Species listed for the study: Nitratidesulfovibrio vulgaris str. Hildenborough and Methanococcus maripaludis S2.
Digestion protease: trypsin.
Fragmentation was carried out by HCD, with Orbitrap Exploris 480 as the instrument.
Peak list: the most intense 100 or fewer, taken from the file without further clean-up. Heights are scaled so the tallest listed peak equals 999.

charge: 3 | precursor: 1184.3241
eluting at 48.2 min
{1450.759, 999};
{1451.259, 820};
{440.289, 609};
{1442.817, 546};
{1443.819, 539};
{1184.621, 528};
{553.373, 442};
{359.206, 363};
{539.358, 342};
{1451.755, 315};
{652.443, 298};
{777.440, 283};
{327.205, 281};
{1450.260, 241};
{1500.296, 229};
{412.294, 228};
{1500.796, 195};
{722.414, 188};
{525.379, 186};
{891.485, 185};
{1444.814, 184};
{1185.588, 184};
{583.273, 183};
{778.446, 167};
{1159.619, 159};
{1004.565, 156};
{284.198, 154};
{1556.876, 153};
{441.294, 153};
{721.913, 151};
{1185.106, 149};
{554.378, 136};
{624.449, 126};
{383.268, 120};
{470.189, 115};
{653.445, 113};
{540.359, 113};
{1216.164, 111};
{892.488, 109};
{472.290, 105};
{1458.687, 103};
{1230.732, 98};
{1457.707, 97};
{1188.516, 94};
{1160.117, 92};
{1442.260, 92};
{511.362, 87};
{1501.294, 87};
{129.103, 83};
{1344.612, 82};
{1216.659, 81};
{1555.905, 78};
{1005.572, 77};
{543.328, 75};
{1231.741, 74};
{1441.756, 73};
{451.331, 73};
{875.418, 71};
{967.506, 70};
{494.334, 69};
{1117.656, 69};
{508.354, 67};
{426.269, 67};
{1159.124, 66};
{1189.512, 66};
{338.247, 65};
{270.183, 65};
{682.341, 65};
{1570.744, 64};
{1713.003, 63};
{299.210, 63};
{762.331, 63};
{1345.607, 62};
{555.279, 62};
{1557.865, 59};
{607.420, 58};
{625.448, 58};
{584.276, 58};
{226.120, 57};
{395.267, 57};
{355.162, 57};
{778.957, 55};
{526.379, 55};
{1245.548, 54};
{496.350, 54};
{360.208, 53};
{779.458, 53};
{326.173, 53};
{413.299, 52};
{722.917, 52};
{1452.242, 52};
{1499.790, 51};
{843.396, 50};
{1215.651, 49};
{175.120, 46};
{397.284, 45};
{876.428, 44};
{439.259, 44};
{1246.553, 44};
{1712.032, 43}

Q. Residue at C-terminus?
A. Residue: arginine (R).

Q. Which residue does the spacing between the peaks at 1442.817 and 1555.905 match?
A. The interval measures 113.088 and matches leucine or isoleucine (L/I), residue mass 113.084.

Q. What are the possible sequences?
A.
1. GVIGLIVPQEDLPYTEDGVIPDLIINPHAIPSR: near certain, 99%

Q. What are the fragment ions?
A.
ion	m/z
a2	129.10
y1	175.12
internal PQ	226.12
b3	270.18
internal IGL	284.20
a4	299.21
internal DLP	326.17
b4	327.21
internal PQE	355.16
y3	359.21
y3 M+1	360.21
internal VIGL	383.27
internal IGLI	397.28
a5	412.29
a5 M+1	413.30
internal IPDL	439.26
b5	440.29
b5 M+1	441.29
internal PQED	470.19
y4	472.29
a6	525.38
a6 M+1	526.38
y5	543.33
b6	553.37
b6 M+1	554.38
internal PQEDL	583.27
internal PQEDL M+1	584.28
a7	624.45
a7 M+1	625.45
b7	652.44
b7 M+1	653.45
y13 2+	721.91
y13 2+ M+1	722.41
y13 2+ M+2	722.92
y7	777.44
y7 M+1	778.45
y8	891.49
y8 M+1	892.49
y9	1004.57
y9 M+1	1005.57
y10	1117.66
y21 2+	1159.12
y21 2+ M+1	1159.62
y21 2+ M+2	1160.12
y22 2+	1215.65
y11	1230.73
y11 M+1	1231.74
y13	1442.82
y13 M+1	1443.82
y13 M+2	1444.81
y26 2+	1450.26
y27 2+	1499.79
y14	1555.91